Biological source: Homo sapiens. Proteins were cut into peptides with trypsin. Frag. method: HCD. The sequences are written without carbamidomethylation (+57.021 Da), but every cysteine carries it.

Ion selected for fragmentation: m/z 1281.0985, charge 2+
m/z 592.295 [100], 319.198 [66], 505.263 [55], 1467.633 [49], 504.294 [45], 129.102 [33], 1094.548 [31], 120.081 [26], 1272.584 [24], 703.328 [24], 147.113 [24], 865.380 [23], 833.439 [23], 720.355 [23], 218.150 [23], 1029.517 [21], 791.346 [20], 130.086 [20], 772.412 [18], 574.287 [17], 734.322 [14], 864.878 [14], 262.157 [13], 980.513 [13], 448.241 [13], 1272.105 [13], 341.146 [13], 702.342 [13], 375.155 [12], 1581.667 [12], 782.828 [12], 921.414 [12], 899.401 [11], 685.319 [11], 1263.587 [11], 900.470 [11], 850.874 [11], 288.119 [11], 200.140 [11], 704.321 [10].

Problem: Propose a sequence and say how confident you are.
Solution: ISFRPGNQECYDNFLQSGETAK
Assignment confidence: 99%

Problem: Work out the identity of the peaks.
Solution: 120.081 [imm(F)], 129.102 [y1-H2O], 130.086 [y1-NH3], 147.113 [y1], 200.140 [y2-H2O], 218.150 [y2], 288.119 [internal-GET], 319.198 [y3], 375.155 [internal-SGET], 448.241 [y4], 504.294 [b4], 505.263 [y5], 574.287 [y6-H2O], 592.295 [y6], 702.342 [y7-H2O], 703.328 [y7-NH3], 720.355 [y7], 734.322 [b12 2+], 772.412 [b7], 782.828 [b13-NH3 2+], 791.346 [b13 2+], 833.439 [y8], 864.878 [b14 2+], 865.380 [b14 2+ 13C], 900.470 [b8], 921.414 [b15 2+], 980.513 [y9], 1029.517 [b9], 1094.548 [y10], 1272.584 [prec-NH3 2+], 1467.633 [b12], 1581.667 [b13]

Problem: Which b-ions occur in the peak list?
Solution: b4, b7, b8, b9, b12, b13, b14 and b15.

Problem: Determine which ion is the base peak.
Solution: The ion y6 accounts for m/z 592.295: the last 6 residues (SGETAK), charge 1+.

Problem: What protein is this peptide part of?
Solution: Solute carrier family 12 member 1 (SLC12A1, Q13621), residues 60 to 81.